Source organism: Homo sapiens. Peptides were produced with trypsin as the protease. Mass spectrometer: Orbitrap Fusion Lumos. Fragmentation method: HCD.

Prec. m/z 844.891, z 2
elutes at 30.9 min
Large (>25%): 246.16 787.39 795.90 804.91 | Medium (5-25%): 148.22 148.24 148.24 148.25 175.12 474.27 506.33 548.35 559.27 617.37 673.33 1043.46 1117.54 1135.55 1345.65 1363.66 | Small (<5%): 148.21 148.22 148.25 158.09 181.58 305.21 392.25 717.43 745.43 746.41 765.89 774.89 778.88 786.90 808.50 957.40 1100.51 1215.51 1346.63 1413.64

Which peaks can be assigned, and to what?
175.12	y1 +R
246.16	y2 +A
474.27	y4 +LD
392.25	b1 +[TMTpro]-S
548.35	b2 +R
1215.51	b7
158.09	y1-NH3
957.40	y8-NH3
1043.46	y9-H3PO4
617.37	b3-H3PO4
745.43	b4-H3PO4
1117.54	b7-H3PO4
559.27	b7-H3PO4 2+
1345.65	b9-H3PO4
673.33	b9-H3PO4 2+
795.90	precursor-H3PO4 2+
305.21	intact tag

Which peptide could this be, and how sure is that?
{"[TMTpro]-SRS[Phospho]QPC[Carbamidomethyl]DLDAR": "99%"}

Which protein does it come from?
Protein FAM53C (FAM53C, Q9NYF3), residues 271 to 281.

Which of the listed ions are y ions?
y1, y2 and y4.

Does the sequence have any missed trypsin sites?
1: after R2.